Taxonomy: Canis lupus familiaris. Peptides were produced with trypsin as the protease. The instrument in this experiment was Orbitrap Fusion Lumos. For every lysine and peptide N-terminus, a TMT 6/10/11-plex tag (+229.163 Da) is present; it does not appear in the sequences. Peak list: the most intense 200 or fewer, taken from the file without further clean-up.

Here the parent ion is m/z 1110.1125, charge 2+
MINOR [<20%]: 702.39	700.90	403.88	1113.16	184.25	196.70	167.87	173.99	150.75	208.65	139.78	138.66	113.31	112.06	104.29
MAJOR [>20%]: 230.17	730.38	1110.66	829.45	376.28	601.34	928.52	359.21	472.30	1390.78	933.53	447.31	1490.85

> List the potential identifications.
* ELEEVVTSAVQQETAK (99%)

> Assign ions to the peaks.
230.17 cleaved tag
359.21 b1
376.28 y1
447.31 y2
472.30 b2
601.34 b3
702.39 a4
730.38 b4
829.45 b5
928.52 b6
933.53 y6
1390.78 y11